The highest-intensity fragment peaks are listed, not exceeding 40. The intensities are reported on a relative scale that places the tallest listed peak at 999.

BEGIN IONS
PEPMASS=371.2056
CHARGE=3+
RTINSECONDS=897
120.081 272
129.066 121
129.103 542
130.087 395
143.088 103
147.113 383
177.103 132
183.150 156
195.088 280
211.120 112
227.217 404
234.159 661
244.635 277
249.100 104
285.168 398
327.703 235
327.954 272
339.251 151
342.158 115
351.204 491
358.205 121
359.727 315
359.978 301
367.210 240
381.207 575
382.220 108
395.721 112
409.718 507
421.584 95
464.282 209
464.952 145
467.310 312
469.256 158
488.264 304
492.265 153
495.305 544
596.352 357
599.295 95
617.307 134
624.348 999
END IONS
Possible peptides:
#1 GARPIEHGFK: 99%
Molecular formula: C50H78N16O13
Precursor error: +1.4 ppm
Explained intensity: 64%
Bond coverage: 8 of 9
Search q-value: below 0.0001
Source protein: Fibrinogen alpha chain (fga, B8A5L6)
Residues: 29-38
Organism: Danio rerio
Neutral mass: 1110.595 Da
Annotated peaks: {"120.081": "immonium F", "129.066": "b2+", "129.103": "y1-H2O+", "130.087": "y1-NH3+", "143.088": "b3++", "147.113": "y1+", "195.088": "HG internal", "244.635": "y4++", "285.168": "b3+", "342.158": "HGF internal", "351.204": "y3+", "381.207": "b7++", "382.220": "b4+", "409.718": "b8++", "467.310": "a5+", "488.264": "y4+", "495.305": "b5+", "596.352": "a6+", "599.295": "y5-H2O+", "617.307": "y5+", "624.348": "b6+"}

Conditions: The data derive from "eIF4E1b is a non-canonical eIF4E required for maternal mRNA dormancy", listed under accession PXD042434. Organism of origin: Danio rerio. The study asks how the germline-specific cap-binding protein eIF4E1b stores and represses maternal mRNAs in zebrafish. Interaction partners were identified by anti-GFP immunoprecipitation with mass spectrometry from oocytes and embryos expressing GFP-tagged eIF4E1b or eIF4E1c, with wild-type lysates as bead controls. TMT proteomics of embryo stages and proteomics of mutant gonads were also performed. enzyme=trypsin. Fragmentation: HCD.